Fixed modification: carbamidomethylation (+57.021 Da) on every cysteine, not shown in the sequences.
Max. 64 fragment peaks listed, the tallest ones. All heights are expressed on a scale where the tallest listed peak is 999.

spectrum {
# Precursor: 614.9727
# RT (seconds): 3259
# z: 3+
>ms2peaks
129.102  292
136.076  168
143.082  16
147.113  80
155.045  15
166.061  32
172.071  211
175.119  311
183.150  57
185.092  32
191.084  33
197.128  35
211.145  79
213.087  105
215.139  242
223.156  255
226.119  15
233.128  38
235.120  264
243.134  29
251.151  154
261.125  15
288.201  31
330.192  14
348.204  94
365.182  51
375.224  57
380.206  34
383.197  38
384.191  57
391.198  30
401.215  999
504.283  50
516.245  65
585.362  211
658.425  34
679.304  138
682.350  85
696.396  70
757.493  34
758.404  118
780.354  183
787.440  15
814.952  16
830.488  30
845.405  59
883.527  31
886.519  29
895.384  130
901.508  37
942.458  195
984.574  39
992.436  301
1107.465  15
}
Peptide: LPHIFKDPDTYDPER, probability 99%
PTMs: none; Chemical formula: C84H123N21O26; Calculated mass: 1841.8948 Da; Mass error: +0.8 ppm; Explained intensity: 61%; Taxon: Arabidopsis thaliana; Neutral mass: 1841.896 Da
Fragment assignments: Y immonium (136.076), y1 (175.119), a2 (183.150), int DP-28 (185.092), b2 (211.145), int DP (213.087), int HI-28 (223.156), int PH (235.120), int HI (251.151), b3-18 (330.192), b3 (348.204), y3-17 (384.191), int FKD (391.198), y3 (401.215), int IFKD (504.283), y4 (516.245), y5 (679.304), y6 (780.354), y7 (895.384), y8 (992.436), y9 (1107.465)

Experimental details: The sample was sourced from Arabidopsis thaliana. Conditions of this sample: strain: Col-0; material: roots; treatment: naphthyl acetic acid; dose: 5 µM; time: 3 days after treatment (17 days growth); medium: 0.3x Murashige and Skoog, 1% sucrose, liquid; extract: anti-GFP co-immunoprecipitation of crosslinked microsomes. Protease used: trypsin. Measured on Q Exactive.